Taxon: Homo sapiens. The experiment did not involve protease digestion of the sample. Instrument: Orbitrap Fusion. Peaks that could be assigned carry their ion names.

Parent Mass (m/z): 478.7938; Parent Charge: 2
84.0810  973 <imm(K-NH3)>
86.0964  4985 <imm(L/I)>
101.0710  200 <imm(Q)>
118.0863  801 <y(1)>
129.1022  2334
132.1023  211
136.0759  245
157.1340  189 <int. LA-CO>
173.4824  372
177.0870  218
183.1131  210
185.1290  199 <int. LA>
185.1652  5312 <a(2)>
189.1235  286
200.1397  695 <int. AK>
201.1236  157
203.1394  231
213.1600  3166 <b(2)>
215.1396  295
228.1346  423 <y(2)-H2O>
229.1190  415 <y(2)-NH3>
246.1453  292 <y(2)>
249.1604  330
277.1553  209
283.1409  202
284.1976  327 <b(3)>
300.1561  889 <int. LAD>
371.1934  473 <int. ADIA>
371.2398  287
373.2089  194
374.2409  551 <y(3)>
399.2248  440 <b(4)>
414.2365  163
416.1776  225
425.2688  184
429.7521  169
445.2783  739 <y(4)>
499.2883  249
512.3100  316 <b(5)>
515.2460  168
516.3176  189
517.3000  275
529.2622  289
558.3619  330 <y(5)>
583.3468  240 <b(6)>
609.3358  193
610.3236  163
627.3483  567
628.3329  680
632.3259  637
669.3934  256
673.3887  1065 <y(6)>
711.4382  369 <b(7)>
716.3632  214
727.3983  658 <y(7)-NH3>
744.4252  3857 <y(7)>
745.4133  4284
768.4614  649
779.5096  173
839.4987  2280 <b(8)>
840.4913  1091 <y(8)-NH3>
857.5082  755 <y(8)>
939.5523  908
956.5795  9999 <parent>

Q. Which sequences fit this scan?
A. VLADIAKQV
Confidence: 0.99

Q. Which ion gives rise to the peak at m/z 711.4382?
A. Ion: b(7). m/z: 711.4382. Corresponds to the first 7 residues (VLADIAK), charge 1+.